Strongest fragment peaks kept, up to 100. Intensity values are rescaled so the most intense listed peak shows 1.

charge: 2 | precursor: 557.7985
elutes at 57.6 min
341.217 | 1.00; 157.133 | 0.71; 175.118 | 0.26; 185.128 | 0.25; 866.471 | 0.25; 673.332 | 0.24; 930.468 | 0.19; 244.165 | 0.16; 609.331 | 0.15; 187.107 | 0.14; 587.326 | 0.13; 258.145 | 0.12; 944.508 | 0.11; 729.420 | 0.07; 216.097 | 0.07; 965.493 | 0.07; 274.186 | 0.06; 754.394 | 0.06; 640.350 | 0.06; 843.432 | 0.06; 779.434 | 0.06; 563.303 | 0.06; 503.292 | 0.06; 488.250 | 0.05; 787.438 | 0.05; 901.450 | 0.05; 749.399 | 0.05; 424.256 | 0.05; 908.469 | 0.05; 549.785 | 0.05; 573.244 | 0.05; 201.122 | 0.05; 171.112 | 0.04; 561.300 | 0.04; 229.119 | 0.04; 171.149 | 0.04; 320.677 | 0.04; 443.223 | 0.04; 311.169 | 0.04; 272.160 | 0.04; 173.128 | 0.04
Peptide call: AISGINAM[Oxidation]PPK (prob. 99%)
Modified residues: oxidation on M8
Explained intensity: 68%
Precursor neutral mass: 1113.582 Da
Assignments:
341.217	y3
157.133	a2
185.128	b2
866.471	y9-CH4SO
673.332	y6
930.468	y9
244.165	y2
609.331	b7-H2O
258.145	int ISG
843.432	y8
779.434	y8-CH4SO
488.250	y4
424.256	b5-H2O
201.122	int IS
171.112	int GI
311.169	b4-H2O
272.160	b3
173.128	int IS-CO

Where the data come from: Source organism: Pseudomonas aeruginosa PAO1. Proteomic study of how zinc availability affects Pseudomonas aeruginosa, comparing cultures grown in M9 minimal medium with or without 14.2 µM added Zn2+. Strain MPAO1 and a cntM knockout unable to make the zinc-complexing metabolite pseudopaline were used, with biological triplicates analysed by both DDA and DIA. The sample: material: cells; medium: M9 minimal medium; time: 16 h (mid-log phase). Enzymatic digestion was performed using trypsin. The experiment used Q Exactive as its mass spectrometer.